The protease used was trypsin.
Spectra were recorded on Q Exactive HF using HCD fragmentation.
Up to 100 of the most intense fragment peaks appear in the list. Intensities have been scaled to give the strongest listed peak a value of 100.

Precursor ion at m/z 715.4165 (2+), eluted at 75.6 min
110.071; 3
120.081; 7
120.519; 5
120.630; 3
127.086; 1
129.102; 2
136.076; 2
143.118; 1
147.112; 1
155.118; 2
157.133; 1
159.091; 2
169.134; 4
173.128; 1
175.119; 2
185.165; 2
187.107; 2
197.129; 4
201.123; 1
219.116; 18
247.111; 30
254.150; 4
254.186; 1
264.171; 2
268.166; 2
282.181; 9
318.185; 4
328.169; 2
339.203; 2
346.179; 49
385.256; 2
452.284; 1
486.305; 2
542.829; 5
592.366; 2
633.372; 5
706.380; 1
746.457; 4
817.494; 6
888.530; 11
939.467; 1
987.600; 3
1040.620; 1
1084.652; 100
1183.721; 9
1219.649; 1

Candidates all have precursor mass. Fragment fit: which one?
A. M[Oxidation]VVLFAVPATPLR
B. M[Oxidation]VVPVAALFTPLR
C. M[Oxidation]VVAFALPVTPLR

Candidate B: M[Oxidation]VVPVAALFTPLR. A count of matched b and y ions gives 9 for A, 14 for B and 9 for C.

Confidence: secure
Assignments: 120.081 -> imm(F); 169.134 -> internal VP-CO; 175.119 -> y1; 197.129 -> internal VP; 219.116 -> a2; 247.111 -> b2; 268.166 -> internal PVA; 282.181 -> b3-CH4SO; 318.185 -> a3; 328.169 -> b3-H2O; 339.203 -> internal PVAA; 346.179 -> b3; 385.256 -> y3; 452.284 -> internal PVAAL; 486.305 -> y4; 542.829 -> y10 2+; 592.366 -> y11 2+; 633.372 -> y5; 746.457 -> y6; 817.494 -> y7; 888.530 -> y8; 987.600 -> y9; 1084.652 -> y10; 1183.721 -> y11